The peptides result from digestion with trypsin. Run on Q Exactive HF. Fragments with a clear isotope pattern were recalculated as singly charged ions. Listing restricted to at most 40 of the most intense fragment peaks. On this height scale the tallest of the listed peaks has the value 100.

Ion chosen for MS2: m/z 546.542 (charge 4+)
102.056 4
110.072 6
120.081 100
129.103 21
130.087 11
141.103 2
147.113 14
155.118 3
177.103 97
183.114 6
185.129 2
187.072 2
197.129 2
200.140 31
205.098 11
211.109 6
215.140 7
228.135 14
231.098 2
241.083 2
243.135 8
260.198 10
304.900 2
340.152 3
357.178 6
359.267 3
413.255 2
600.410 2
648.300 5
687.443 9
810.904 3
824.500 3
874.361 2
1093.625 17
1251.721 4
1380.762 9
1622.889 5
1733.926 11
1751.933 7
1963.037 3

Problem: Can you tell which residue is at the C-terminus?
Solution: Lysine [K].

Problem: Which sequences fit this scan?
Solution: GFNLEELEKNNAHSIQVLK
Certainty: very high

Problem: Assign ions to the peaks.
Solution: imm(E) (102.056) | imm(H) (110.072) | imm(F) (120.081) | y1-H2O (129.103) | y1-NH3 (130.087) | y1 (147.113) | a2 (177.103) | NL-CO internal (200.140) | b2 (205.098) | LE-CO internal (215.140) | NL internal (228.135) | LE internal (243.135) | y2 (260.198) | NLE internal (357.178) | y3 (359.267) | y5 (600.410) | y6 (687.443) | y7 (824.500) | y11 (1251.721) | y12 (1380.762) | y14 (1622.889) | y15-H2O (1733.926) | y15 (1751.933)

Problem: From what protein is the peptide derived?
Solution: Guanine nucleotide-binding protein-like 3 (Gnl3, Q8CI11), residues 421 to 439.